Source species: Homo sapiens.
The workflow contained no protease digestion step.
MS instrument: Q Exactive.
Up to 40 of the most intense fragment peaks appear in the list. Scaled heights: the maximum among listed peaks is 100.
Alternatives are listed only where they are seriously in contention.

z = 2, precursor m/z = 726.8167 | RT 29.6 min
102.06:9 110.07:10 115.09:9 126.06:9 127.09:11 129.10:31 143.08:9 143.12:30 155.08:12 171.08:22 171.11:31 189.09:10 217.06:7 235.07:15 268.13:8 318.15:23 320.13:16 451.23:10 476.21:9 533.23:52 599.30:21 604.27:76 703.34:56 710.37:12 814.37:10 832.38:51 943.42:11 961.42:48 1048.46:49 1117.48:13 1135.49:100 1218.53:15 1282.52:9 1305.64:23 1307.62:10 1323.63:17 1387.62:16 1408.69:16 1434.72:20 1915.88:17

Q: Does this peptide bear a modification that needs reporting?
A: Affirmative: oxidation on M3.

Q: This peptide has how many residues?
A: Residues: 14.

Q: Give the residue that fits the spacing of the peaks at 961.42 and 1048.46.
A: Spacing 87.04 -> serine (S), residue mass 87.03.

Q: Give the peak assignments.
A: imm. E at 102.06, a2 at 143.12, b2 at 171.11, internal M[+15.9949]S-H2O at 217.06, internal M[+15.9949]S at 235.07, b3 at 318.15, y4 at 476.21, y5 at 533.23, y6 at 604.27, y7 at 703.34, y8-H2O at 814.37, y8 at 832.38, y9-H2O at 943.42, y9 at 961.42, y10 at 1048.46, y11-H2O at 1117.48, y11 at 1135.49, y12-CH4SO at 1218.53, y12 at 1282.52

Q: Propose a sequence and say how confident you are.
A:
- GIM[+15.9949]SSEEVAGGRED, 99%

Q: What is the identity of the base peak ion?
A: The signal at m/z 1135.49 is annotated y11: the last 11 residues (SSEEVAGGRED), charge 1+.

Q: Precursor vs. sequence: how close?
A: With a calculated m/z of 726.8172, the error comes to -0.7 ppm.

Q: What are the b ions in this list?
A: b2 and b3.

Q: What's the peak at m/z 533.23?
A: m/z 533.23 is labelled y5, which refers to the last 5 residues (GGRED), charge 1+.